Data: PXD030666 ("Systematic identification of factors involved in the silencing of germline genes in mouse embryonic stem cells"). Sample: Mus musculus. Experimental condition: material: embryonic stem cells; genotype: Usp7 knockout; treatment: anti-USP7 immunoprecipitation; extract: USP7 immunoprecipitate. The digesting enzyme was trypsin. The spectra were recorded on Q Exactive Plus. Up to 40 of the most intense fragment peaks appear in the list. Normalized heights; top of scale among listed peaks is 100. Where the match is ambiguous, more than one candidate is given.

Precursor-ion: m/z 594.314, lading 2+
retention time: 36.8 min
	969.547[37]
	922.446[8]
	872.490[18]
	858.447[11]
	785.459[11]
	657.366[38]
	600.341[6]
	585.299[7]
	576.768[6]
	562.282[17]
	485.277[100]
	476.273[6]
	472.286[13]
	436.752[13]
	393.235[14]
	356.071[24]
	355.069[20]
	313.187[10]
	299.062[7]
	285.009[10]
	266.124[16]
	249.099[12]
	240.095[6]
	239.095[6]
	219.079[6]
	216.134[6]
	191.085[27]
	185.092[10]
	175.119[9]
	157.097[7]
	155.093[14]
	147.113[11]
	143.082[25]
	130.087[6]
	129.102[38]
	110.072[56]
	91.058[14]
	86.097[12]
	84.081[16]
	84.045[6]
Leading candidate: SMPSKGQPSLR, 0.99
Modified residues: none
Theoretical neutral mass: 1186.6128 Da
Intensity explained: 55%
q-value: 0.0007
From protein: Echinoderm microtubule-associated protein-like 4 (Eml4, Q3UMY5)
Neutral mass: 1186.613 Da
Order taken from the database: S1-M2, P8-L10
Ions assigned: y1 at 175.119 | y4 at 472.286 | y5 at 600.341 | y6 at 657.366 | y7 at 785.459 | y7++ at 393.235 | y8 at 872.490 | y8++ at 436.752 | y9 at 969.547 | y9++ at 485.277 | b2 at 219.079 | y9-H2O++ at 476.273 | a2 at 191.085 | precursor-H2O++ at 585.299 | internal PS-CO at 157.097 | internal PS at 185.092 | internal SK at 216.134 | internal PSK at 313.187 | Q-NH3 immonium at 84.045 | K-NH3 immonium at 84.081 | L/I immonium at 86.097